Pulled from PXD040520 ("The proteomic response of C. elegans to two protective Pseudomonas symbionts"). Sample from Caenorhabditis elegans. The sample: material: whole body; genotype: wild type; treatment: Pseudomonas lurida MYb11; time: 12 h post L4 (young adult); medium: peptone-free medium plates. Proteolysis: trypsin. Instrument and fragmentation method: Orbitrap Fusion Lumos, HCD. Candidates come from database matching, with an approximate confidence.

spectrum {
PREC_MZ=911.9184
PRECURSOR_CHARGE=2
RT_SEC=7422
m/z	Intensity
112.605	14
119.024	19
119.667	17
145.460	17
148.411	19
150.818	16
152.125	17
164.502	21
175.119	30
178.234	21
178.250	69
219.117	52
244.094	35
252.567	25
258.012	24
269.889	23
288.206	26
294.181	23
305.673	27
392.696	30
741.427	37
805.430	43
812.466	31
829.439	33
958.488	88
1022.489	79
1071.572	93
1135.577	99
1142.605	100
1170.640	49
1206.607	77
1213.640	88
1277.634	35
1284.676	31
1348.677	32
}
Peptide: ANEC[+57.0215]AAAIEEM[+15.9949]ISELR
Certainty: fairly high
Competing matches: none in contention
Mods: carbamidomethylation on C4 and oxidation on M11
Molecular formula: C73H123N21O29S2
Theoretical neutral mass: 1821.8237 Da
Error: -0.8 ppm
Explained intensity: 56%
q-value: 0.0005
Residues whose order the peaks leave open: A1-C4, E9-E14
Marked peaks: 1142.605 y10-CH4SO | 1135.577 y9 | 1071.572 y9-CH4SO | 958.488 y8-CH4SO | 1213.640 y11-CH4SO | 1022.489 y8 | 1206.607 y10 | 1277.634 y11 | 829.439 y7-CH4SO | 1348.677 y12 | 1284.676 y12-CH4SO | 175.119 y1 | 288.206 y2